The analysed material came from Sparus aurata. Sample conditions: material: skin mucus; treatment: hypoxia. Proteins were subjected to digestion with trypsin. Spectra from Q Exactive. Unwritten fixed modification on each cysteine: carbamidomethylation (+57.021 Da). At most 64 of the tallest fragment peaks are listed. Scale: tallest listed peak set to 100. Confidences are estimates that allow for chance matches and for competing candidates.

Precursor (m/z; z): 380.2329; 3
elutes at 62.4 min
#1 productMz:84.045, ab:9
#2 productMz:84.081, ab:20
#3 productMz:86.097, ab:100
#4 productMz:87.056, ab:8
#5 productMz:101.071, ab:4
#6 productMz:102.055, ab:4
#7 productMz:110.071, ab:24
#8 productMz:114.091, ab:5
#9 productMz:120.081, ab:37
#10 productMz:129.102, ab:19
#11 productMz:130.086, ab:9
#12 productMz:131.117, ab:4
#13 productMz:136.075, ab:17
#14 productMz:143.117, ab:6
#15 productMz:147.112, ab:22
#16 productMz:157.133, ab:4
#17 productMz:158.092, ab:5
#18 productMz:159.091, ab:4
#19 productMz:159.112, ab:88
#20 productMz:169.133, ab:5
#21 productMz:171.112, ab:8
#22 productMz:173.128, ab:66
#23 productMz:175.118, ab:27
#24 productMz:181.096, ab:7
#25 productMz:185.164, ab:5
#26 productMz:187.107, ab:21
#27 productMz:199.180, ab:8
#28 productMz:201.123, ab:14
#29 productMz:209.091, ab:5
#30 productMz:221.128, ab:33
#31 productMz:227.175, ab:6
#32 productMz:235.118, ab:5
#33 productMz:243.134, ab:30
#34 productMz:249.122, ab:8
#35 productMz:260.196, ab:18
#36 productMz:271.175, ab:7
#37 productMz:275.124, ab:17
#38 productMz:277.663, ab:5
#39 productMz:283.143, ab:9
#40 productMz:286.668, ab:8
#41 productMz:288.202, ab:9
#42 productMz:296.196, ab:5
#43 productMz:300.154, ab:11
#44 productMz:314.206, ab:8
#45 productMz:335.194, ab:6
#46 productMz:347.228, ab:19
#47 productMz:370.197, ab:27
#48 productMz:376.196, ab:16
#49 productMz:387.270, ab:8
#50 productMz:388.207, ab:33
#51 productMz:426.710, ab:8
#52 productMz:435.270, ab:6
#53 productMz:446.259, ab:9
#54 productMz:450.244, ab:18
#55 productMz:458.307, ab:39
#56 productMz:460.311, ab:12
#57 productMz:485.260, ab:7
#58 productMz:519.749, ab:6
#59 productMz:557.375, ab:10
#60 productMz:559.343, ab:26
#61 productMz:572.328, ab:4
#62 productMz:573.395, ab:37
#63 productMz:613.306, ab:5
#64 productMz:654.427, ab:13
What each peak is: 175.118 is y1; 288.202 is y2; 387.270 is y3; 458.307 is y4; 557.375 is y5; 654.427 is y6; 275.124 is b2; 388.207 is b3; 485.260 is b4; 243.134 is b4^2; 158.092 is y1-NH3; 271.175 is y2-NH3; 370.197 is b3-H2O; 86.097 is Imm-L/I; 110.071 is Imm-H
Rank 1: HHLPPVAVLR
Reliability: very strong, 99%
Competing matches: -
Mods: none | Error: -0.2 ppm | Share of listed intensity explained: 34% | Backbone bonds with an ion: 8 of 9 | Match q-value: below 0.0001 | Protein: Eukaryotic translation elongation factor 1 epsilon 1 (EEF1E1, A0A671VQ13) | Species: Sparus aurata | Precursor neutral mass: 1137.677 Da | Residues the ladder does not order: none